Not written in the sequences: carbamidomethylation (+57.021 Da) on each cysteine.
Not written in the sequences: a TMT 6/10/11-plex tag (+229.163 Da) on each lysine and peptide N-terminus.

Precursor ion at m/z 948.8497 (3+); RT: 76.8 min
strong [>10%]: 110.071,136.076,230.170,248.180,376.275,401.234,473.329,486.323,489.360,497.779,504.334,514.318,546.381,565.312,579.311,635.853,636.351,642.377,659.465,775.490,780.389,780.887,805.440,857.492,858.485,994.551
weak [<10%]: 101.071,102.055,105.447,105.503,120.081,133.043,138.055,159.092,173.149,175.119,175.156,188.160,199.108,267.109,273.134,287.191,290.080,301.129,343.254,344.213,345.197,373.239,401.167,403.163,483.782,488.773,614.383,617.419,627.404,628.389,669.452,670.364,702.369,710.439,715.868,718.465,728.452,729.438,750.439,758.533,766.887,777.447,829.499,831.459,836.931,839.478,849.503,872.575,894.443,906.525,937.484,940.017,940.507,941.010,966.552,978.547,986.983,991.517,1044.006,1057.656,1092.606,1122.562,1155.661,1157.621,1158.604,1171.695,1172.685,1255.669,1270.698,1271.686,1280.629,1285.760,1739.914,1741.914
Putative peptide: NGLLTEHYICEIN[+0.9840]GQNVIGLK (prob. 99%)
Elemental formula: C120[13C]8H208N30[15N]2O38S
Share of listed intensity explained: 65%
Backbone bonds with an ion: 19 of 20
Protein: Syndecan binding protein (syntenin) 2 (sdcbp2, I3IZL9)
Residues: 236-256
Protein's organism: Oreochromis niloticus
Measured neutral mass: 2843.527 Da
Order not shown by the fragments: G14-Q15
Ions assigned:
  101.071 immonium Q
  102.055 immonium E
  110.071 immonium H
  133.043 immonium C(cam)
  136.076 immonium Y
  230.170 cleaved tag
  267.109 int(EH)
  273.134 int(HY-CO)
  290.080 int(CE)
  301.129 int(HY)
  344.213 b(1)
  373.239 a(2)
  376.275 y(1)
  401.234 b(2)
  403.163 int(ICE)
  486.323 a(3)
  488.773 b(7)-H2O^2
  489.360 y(2)
  497.779 b(7)^2
  514.318 b(3)
  546.381 y(3)
  579.311 b(8)^2
  627.404 b(4)
  635.853 b(9)^2
  636.351 b(9)^2 isotope
  659.465 y(4)
  710.439 b(5)-H2O
  715.868 b(10)^2
  728.452 b(5)
  758.533 y(5)
  780.389 b(11)^2
  780.887 b(11)^2 isotope
  829.499 a(6)
  836.931 b(12)^2
  839.478 b(6)-H2O
  857.492 b(6)
  872.575 y(6)
  894.443 b(13)^2
  966.552 a(7)
  986.983 b(15)^2
  994.551 b(7)
  1044.006 b(16)^2
  1057.656 y(8)
  1155.661 y(9)-NH3
  1157.621 b(8)
  1172.685 y(9)
  1270.698 b(9)
  1285.760 y(10)

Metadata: The sample was obtained from Oreochromis niloticus niloticus. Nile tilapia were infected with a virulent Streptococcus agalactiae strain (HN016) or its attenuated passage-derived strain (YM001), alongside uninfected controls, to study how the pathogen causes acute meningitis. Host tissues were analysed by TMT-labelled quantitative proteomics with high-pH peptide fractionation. Sample details: fraction: 10. Digest: trypsin. The instrument was Q Exactive, and the fragmentation method was HCD.